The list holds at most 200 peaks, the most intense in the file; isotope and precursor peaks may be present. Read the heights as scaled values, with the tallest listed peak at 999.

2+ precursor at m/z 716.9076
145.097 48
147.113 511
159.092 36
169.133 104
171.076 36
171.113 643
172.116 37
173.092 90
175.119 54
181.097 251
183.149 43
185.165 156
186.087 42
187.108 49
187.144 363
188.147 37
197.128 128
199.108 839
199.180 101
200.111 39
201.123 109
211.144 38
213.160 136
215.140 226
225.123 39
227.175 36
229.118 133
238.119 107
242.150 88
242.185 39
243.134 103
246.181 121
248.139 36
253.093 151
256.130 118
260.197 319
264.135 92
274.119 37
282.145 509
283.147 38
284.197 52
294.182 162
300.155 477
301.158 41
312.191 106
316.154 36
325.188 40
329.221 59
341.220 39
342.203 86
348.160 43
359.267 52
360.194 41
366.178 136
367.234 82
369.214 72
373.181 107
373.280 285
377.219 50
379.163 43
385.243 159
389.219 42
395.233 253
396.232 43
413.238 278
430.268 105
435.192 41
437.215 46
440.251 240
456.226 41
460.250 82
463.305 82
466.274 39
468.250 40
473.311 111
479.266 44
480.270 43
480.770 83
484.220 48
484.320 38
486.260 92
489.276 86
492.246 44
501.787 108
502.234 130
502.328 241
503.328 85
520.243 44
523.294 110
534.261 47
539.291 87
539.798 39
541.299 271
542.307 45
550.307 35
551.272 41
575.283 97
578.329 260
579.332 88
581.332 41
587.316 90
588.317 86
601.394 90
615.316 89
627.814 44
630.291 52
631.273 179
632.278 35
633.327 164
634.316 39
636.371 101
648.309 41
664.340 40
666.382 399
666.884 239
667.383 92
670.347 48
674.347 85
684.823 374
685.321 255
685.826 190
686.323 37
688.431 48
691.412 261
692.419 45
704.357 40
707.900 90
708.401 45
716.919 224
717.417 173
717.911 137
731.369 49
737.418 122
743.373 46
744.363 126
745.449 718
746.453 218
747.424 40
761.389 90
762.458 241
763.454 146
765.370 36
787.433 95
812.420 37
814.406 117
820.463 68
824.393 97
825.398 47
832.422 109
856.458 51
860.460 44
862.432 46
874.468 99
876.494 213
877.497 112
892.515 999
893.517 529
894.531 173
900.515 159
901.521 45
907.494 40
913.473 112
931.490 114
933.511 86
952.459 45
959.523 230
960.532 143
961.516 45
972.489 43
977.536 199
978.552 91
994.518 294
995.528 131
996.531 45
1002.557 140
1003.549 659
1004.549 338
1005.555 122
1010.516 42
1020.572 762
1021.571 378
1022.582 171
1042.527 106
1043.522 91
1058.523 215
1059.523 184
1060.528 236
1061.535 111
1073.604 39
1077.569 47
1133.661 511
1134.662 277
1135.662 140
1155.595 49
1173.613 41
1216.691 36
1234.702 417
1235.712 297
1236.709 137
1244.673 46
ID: TPTLQFGSVELLK
How sure: 99%
PTMs: none
Molecular formula: C66H109N15O20
Intensity explained: 60%
Bonds covered: 12 of 12
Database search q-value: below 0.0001
Order taken from the database: none
Assignments:
* 892.515 = y_8+
* 199.108 = b_2+
* 1020.572 = y_9+
* 745.449 = y_7+
* 1003.549 = y_9-NH3+
* 171.113 = a_2+
* 893.517 = y_8+ 13C
* 147.113 = y_1+
* 1133.661 = y_10+
* 282.145 = b_3-H2O+
* 300.155 = b_3+
* 1234.702 = y_11+
* 666.382 = y_12++
* 1021.571 = y_9+ 13C
* 187.144 = int. TL-CO
* 1004.549 = y_9-NH3+ 13C
* 260.197 = y_2+
* 1235.712 = y_11+ 13C
* 373.280 = y_3+
* 413.238 = b_4+
* 1134.662 = y_10+ 13C
* 541.299 = b_5+
* 395.233 = b_4-H2O+
* 181.097 = b_2-H2O+
* 502.328 = y_4+
* 440.251 = int. PTLQ
* 666.884 = y_12++ 13C
* 1060.528 = b_10+
* 215.140 = int. TL
* 746.453 = y_7+ 13C
* 1022.582 = y_9+ 13C2
* 294.182 = int. PTL-H2O
* 385.243 = a_4+
* 1135.662 = y_10+ 13C2
* 1002.557 = y_9-H2O+
* 1236.709 = y_11+ 13C2
* 229.118 = int. VE
* 197.128 = int. TL-H2O
* 1005.555 = y_9-NH3+ 13C2
* 814.406 = b_8-H2O+
* 931.490 = b_9+
* 913.473 = b_9-H2O+
* 1061.535 = b_10+ 13C
* 523.294 = b_5-H2O+
* 832.422 = b_8+
* 201.123 = int. VE-CO
* 501.787 = y_9-H2O++
* 1042.527 = b_10-H2O+
* 312.191 = int. PTL
* 243.134 = int. EL
* 199.180 = int. LL-CO
* 667.383 = y_12++ 13C2
* 1043.522 = b_10-H2O+ 13C
* 601.394 = y_5+
* 587.316 = int. PTLQF
* 707.900 = precursor-H2O++
* 242.150 = int. LQ
* 342.203 = int. VEL
* 503.328 = y_4+ 13C
* 1155.595 = b_11-H2O+
* 187.108 = int. SV
* 688.431 = y_6+
* 708.401 = precursor-H2O++ 13C
* 542.307 = b_5+ 13C
* 389.219 = int. LQF
* 301.158 = b_3+ 13C
* 1173.613 = b_11+
* 242.185 = y_2-H2O+
* 200.111 = b_2+ 13C
* 225.123 = int. EL-H2O
* 283.147 = b_3-H2O+ 13C
* 172.116 = a_2+ 13C
* 188.147 = int. TL-CO 13C
* 1216.691 = y_11-H2O+
* 227.175 = int. LL
Further peaks fit a co-eluting peptide: TAFDVILVDAGANK [z=2] - b_2+ 173.092, y_5+ 460.250, y_6+ 575.283, y_7+ 674.347, y_8+ 787.433, y_9+ 900.515

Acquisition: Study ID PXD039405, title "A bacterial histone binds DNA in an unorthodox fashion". The sample: organism: Bdellovibrio bacteriovorus; material: cells; extract: whole cell extract; method: Q Exactive, HCD, 120 min gradient. The peptides come from proteins digested with trypsin. Tandem mass spectra were obtained by HCD.